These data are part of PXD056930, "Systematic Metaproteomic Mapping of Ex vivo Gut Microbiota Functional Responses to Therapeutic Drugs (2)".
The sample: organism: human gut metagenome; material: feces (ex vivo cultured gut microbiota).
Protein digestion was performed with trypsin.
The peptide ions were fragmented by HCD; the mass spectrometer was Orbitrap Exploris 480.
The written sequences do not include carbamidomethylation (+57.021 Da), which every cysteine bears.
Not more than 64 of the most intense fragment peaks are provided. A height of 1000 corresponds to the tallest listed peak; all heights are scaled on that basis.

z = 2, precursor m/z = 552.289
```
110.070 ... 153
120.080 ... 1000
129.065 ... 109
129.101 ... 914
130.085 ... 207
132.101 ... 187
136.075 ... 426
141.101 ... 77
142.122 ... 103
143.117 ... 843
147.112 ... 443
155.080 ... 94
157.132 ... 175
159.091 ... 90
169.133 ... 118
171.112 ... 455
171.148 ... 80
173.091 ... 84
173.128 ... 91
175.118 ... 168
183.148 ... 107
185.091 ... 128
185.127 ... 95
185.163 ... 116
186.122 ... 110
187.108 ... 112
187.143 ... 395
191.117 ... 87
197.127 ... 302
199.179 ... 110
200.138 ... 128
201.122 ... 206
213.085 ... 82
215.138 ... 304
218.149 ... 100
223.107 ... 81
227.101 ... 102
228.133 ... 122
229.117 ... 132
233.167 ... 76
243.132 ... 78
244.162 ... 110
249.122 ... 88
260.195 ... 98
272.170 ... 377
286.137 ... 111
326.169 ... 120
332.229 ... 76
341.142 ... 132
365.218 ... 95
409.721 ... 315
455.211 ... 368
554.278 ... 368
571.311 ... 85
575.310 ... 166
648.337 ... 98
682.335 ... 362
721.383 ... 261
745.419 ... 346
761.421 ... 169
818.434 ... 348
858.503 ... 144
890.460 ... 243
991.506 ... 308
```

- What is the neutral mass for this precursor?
  Mass (neutral) 1102.563 Da, computed as (m/z − 1.00728) × 2.

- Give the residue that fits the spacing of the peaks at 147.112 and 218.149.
  For a gap of 71.037, the match is alanine (A), with residue mass 71.037.

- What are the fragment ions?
  y1	147.11
y2	218.15
y3	365.22
y7	721.38
y8	818.43
y8++	409.72
b2	171.11
b3	286.14
y1-H2O	129.10
y1-NH3	130.09
y2-H2O	200.14
y2-NH3	201.12
y5-H2O	575.31
a2	143.12
internal LDP	326.17
internal DPGA	341.14
immonium F	120.08

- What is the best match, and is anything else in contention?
  #1 GLDPGADIFAK, 0.99

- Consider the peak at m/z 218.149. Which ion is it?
  You are looking at y2 at m/z 218.149, which corresponds to the last 2 residues (AK), charge 1+.

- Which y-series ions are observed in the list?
  y1, y2, y3, y7 and y8.